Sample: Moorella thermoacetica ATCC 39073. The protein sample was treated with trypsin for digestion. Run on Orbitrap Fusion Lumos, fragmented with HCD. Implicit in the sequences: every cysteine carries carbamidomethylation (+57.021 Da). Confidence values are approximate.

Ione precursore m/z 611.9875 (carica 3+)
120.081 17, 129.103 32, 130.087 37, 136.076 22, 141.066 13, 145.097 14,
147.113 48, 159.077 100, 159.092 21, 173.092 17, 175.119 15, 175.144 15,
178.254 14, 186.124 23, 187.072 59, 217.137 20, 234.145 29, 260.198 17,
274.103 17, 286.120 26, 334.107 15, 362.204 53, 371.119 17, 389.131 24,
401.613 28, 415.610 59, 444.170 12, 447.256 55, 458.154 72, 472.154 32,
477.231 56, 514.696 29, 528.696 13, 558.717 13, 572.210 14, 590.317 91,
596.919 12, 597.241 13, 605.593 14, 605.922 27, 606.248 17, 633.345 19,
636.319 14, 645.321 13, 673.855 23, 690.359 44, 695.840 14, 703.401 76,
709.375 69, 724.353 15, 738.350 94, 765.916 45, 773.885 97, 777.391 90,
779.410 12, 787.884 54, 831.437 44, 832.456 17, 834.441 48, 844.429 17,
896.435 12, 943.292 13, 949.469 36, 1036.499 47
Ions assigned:
mz,ion
147.113,y1
260.198,y2
673.855,y14 2+
709.375,y15 2+
765.916,y16 2+
831.437,y17 2+
173.092,b2
129.103,y1-H2O
130.087,y1-NH3
286.120,b3-H2O
145.097,a2
Top hit: ATMIAAGVPVVPGSEGVIK + a calcium ion in place of two protons (+37.947 Da) (site open) [40%]